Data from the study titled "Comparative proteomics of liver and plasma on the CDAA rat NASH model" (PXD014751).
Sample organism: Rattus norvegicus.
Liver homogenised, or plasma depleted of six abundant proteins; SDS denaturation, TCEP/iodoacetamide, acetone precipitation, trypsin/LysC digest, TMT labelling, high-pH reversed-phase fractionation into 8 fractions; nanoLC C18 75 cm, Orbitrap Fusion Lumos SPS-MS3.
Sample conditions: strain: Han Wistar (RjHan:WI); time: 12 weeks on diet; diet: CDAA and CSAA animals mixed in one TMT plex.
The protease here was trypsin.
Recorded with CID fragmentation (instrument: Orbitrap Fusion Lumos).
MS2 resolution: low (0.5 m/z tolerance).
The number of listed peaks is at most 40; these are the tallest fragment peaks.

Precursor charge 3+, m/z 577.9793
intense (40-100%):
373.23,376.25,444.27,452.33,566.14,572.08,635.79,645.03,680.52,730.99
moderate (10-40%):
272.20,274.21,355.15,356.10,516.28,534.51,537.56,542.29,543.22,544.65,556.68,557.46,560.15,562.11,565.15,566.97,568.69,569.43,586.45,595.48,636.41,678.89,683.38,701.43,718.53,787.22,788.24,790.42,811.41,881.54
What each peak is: {"b11++": 680.52, "p-H2O+++": 572.08, "y4+": 444.27, "y3+": 373.23, "b12++": 730.99, "b10++": 645.03, "b5+": 790.42, "b9++": 595.48, "y7+": 701.43, "b9-H2O++": 586.45, "b7++": 516.28, "y3-H2O+": 355.15, "y2+": 272.20}
First choice: (+229.16)-ALC(+57.02)SELQGTVATPR (0.90)
Chemical formula: C70[13C]4H127N20[15N]O24S; Bonds covered: 6 of 13; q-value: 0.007; Precursor neutral mass: 1730.916 Da; Order not shown by the fragments: A1-E5, L6-Q7, G8-T9, P13-R14